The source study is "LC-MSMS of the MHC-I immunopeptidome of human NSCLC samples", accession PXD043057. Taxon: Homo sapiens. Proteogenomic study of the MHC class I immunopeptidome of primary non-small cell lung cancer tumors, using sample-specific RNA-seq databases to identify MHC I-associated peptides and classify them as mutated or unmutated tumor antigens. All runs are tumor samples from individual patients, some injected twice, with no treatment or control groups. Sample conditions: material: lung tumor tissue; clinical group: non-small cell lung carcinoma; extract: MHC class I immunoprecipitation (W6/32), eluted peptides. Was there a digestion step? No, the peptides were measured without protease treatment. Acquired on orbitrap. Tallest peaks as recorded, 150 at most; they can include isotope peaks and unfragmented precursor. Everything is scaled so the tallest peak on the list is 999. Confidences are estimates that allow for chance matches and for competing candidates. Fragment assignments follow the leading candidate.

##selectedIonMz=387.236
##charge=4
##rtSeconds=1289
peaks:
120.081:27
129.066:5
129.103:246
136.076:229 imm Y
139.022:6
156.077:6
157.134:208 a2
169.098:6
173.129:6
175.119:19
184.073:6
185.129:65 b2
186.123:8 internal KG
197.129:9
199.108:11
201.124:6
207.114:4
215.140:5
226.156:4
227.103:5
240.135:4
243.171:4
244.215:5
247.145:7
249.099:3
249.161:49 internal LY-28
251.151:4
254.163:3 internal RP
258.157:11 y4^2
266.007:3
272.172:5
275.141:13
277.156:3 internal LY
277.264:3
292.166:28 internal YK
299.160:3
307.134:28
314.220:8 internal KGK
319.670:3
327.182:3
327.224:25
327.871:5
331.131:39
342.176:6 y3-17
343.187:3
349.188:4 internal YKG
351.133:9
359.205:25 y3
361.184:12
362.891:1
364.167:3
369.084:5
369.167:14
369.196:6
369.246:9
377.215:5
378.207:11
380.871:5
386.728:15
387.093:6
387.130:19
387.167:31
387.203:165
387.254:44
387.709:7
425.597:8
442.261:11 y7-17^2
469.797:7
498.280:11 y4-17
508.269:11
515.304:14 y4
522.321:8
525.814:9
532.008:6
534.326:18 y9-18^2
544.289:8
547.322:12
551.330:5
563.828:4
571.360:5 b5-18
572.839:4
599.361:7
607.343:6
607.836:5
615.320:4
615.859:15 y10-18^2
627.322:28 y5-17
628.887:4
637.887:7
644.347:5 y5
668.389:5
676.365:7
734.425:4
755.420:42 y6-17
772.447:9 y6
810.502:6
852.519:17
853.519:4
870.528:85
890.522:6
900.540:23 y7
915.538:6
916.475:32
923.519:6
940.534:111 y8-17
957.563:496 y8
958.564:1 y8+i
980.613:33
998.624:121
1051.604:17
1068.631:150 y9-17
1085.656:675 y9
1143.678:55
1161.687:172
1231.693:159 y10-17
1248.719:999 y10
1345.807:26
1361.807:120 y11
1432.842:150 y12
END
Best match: LALYKGKKERPRS - firm, 99%
Mods: none
Calculated mass: 1544.9151 Da
Bonds covered: 10 of 12
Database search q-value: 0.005
Observed mass: 1544.915 Da
Order not fixed by the main ion series: P11-S13